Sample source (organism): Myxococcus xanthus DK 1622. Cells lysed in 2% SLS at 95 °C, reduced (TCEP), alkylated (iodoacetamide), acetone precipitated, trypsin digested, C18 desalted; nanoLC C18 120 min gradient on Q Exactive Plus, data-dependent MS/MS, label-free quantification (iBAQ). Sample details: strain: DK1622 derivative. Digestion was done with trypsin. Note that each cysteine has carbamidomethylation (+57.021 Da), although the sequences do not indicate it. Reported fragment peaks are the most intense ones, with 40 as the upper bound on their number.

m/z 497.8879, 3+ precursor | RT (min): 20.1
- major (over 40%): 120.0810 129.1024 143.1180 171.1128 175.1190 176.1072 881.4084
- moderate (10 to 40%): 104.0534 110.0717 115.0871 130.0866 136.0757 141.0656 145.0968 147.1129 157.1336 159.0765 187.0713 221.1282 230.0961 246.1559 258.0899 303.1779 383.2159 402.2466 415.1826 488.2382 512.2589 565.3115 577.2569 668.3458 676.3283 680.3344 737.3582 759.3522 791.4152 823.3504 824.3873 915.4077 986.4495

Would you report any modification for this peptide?
None to report.

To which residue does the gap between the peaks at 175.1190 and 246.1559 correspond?
The distance between the peaks is 71.0369, which fits the residue mass of alanine (A), 71.0371.

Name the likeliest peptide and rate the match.
FTPCASCGVEHAR
Estimated confidence: firm

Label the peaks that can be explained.
120.0810: F immonium | 175.1190: y(1) | 221.1282: a(2) | 246.1559: y(2) | 110.0717: H immonium | 415.1826: y(11) 3+ | 512.2589: y(4) | 986.4495: y(9) | 915.4077: y(8) | 668.3458: y(6) | 383.2159: y(3)
Likely co-fragmented peptide: LGSGDYVAGR (2+), giving 171.1128: b(2) | 303.1779: y(3) | 402.2466: y(4) | 565.3115: y(5) | 680.3344: y(6) | 737.3582: y(7) | 824.3873: y(8) | 881.4084: y(9)